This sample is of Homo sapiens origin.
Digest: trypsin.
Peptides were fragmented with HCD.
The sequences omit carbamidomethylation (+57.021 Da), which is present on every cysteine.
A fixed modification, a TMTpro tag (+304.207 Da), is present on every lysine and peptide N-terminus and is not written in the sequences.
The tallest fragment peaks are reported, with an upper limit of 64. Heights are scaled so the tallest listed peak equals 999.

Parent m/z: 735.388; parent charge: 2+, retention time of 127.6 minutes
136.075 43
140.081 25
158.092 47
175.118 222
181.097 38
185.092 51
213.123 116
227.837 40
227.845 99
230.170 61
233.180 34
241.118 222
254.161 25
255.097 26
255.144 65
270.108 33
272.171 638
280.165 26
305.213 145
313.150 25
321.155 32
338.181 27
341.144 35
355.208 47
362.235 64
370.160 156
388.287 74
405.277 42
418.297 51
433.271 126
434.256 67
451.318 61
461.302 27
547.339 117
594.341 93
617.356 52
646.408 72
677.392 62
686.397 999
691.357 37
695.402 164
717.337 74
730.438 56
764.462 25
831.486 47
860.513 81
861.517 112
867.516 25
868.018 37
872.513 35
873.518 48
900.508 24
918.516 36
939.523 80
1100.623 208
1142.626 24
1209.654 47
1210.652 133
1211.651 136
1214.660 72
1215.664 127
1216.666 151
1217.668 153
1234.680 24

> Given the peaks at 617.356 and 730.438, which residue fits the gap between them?
Here the gap is 113.082, a match for leucine or isoleucine (L/I) with its residue mass of 113.084.

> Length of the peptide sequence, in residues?
A total of 11 residues.

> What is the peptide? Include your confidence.
GAPSITSVT(+79.97)PR
Probability correct: 0.99

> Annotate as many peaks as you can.
  158.09 y1-NH3
  175.12 y1
  185.09 PS internal
  254.16 y2-H2O
  255.14 y2-NH3
  272.17 y2
  305.21 tag ion
  355.21 y3-H3PO4
  362.24 b1
  405.28 a2
  433.27 b2
  617.36 b4
  686.40 precursor-H3PO4^2+
  730.44 b5
  831.49 b6
  900.51 b7-H2O
  918.52 b7
  939.52 y9-H3PO4
  1100.62 b9-H3PO4

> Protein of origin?
TRAF family member-associated NF-kappa-B activator (TANK, Q92844), residues 205 to 215.

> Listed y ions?
y1 and y2.

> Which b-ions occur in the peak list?
b1, b2, b4, b5, b6 and b7.